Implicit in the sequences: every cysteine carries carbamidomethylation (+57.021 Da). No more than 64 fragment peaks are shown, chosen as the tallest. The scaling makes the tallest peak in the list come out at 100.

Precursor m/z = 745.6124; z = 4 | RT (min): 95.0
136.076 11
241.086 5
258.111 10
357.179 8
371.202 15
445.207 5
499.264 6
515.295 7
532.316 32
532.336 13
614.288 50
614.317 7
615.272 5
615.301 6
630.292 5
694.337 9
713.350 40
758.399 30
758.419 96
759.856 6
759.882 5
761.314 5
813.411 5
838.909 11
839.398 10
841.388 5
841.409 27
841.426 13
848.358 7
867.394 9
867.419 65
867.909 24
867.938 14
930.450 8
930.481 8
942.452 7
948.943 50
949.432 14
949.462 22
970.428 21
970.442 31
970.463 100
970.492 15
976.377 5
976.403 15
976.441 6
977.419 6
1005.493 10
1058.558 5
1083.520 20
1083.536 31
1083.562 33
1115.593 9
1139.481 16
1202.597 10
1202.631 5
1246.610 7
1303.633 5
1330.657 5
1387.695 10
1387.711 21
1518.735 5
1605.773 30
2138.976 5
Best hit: RVDQDVQELYGASMGQSGKGDPEPFIR
Confidence: 99%
PTMs: none | Calculated monoisotopic mass: 2978.4192 Da | Precursor mass error: +0.4 ppm | Cleavages seen: 19 of 26 | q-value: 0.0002 | Protein match: Annexin (D915_002889, A0A4E0RFB1) | Organism: Fasciola hepatica | Order not fixed by the main ion series: R1-D3, G20-D21, P22-E23, P24-R27
Fragment matches:
136.08	immonium Y
357.18	b6++
371.20	b3
499.26	b4
515.30	y4-NH3
532.32	y4
614.29	b5
615.30	b10-NH3++
713.35	b6
758.42	y6
759.88	y14++
838.91	y16++
841.41	b7
867.42	y17++
930.48	y8
948.94	y18++
970.46	b8
1005.49	y19++
1058.56	y9
1083.54	b9
1115.59	y10
1202.63	y11
1246.61	b10
1303.63	b11
1330.66	y12
1387.70	y13
1518.74	y14
1605.77	y15
2138.98	y20

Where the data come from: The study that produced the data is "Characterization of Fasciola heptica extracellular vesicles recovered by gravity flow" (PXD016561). Source organism: Fasciola hepatica. Recorded for this sample: material: extracellular vesicles from excretory-secretory products; time: adult stage, 5 h culture; extract: gravity flow dialysis isolation. The proteins had been digested by trypsin.